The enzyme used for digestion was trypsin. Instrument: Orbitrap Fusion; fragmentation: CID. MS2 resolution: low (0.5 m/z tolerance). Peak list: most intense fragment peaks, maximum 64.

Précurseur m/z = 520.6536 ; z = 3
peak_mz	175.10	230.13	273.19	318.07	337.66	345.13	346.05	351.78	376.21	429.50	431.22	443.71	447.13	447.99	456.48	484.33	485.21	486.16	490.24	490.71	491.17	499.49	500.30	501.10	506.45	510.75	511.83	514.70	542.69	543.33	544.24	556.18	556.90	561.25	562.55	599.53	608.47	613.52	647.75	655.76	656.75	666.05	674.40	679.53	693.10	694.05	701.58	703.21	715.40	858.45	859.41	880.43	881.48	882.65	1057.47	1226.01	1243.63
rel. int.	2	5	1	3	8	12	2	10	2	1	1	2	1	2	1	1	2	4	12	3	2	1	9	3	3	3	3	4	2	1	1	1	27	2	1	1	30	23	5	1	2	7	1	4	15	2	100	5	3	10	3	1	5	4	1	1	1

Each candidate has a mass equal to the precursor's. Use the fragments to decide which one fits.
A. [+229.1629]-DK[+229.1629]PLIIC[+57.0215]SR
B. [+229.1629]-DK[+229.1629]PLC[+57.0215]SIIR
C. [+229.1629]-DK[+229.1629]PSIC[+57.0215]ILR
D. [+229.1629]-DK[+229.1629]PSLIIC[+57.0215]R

D
The matched b and y ions number 8 for A, 8 for B, 12 for C and 16 for D.

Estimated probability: 0.99
Peak identities: 175.10 y1, 318.07 y2-NH3, 337.66 y5^2, 345.13 b1, 351.78 b2^2, 443.71 b4^2, 500.30 b5^2, 514.70 p-H2O^3, 556.90 b6^2, 561.25 y4, 608.47 y8^2, 613.52 b7^2, 693.10 b8^2, 858.45 y7, 859.41 y7 13C